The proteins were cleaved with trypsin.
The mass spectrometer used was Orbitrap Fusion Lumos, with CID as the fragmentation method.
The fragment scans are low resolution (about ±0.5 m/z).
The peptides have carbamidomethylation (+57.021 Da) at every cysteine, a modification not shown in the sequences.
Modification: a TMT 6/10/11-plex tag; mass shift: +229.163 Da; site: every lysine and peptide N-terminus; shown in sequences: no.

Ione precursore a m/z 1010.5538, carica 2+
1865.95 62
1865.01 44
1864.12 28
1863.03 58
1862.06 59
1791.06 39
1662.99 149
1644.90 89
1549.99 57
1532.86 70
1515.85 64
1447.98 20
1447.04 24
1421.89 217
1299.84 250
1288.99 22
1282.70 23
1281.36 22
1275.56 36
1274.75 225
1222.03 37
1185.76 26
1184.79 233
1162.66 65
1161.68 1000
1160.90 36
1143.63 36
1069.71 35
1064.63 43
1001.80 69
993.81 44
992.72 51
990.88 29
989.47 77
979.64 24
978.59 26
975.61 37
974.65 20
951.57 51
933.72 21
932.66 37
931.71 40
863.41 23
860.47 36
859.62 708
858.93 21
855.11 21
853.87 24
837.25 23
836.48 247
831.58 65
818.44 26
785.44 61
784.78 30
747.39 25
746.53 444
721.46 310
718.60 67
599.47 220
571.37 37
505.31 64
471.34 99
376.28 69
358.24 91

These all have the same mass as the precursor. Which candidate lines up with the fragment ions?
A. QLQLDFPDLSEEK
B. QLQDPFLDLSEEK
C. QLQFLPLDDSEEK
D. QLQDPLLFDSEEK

Which one? C, QLQFLPLDDSEEK. b and y ions matched in the spectrum: 14 for A, 13 for B, 22 for C and 15 for D.

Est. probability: 99%
Interpreted peaks: 376.28 -> y(1), 505.31 -> y(2), 721.46 -> y(4), 836.48 -> y(5), 951.57 -> y(6), 1064.63 -> y(7), 1161.68 -> y(8), 1274.75 -> y(9), 1421.89 -> y(10), 1549.99 -> y(11), 1662.99 -> y(12), 358.24 -> b(1), 471.34 -> b(2), 599.47 -> b(3), 746.53 -> b(4), 859.62 -> b(5), 1069.71 -> b(7), 1184.79 -> b(8), 1299.84 -> b(9), 1515.85 -> b(11), 1644.90 -> b(12), 818.44 -> y(5)-H2O, 1143.63 -> y(8)-H2O, 1532.86 -> y(11)-NH3, 1282.70 -> b(9)-NH3, 571.37 -> a(3), 718.60 -> a(4), 831.58 -> a(5), 1001.80 -> prec-H2O++, 747.39 -> b(4) M+1, 860.47 -> b(5) M+1, 1162.66 -> y(8) M+1, 1185.76 -> b(8) M+1, 1275.56 -> y(9) M+1